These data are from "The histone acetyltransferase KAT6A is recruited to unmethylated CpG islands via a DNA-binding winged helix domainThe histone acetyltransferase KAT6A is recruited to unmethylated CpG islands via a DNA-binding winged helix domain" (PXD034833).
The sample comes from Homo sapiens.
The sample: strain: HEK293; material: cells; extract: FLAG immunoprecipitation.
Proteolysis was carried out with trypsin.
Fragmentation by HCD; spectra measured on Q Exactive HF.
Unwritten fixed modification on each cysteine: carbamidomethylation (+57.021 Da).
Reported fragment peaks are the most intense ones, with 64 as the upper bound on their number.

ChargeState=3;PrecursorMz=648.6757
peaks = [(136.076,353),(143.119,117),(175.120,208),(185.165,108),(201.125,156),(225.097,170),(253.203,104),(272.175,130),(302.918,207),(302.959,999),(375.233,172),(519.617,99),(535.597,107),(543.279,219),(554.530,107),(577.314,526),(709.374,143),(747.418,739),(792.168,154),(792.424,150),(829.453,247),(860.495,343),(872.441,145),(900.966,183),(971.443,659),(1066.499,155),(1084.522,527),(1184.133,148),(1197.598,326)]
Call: KVDEAPSEDLLVAMALSR 90%
Formula: C83H142N22O29S
Calculated monoisotopic mass: 1943.0034 Da
Precursor error: +1.0 ppm
Bond coverage: 7 of 17
From protein: Structure-specific endonuclease subunit SLX4 (SLX4, Q8IY92)
Position in protein: 412-429
Organism: Homo sapiens
Neutral mass: 1943.005 Da
Order taken from the database: K1-A5, P6-D9, V12-A13, M14-A15, L16-S17
Peak assignments: 175.120 (y1) | 375.233 (y3) | 577.314 (y5) | 747.418 (y7) | 860.495 (y8) | 543.279 (b5) | 971.443 (b9) | 1084.522 (b10) | 1197.598 (b11) | 792.424 (y15-H2O++) | 1066.499 (b10-H2O) | 201.125 (internal LS)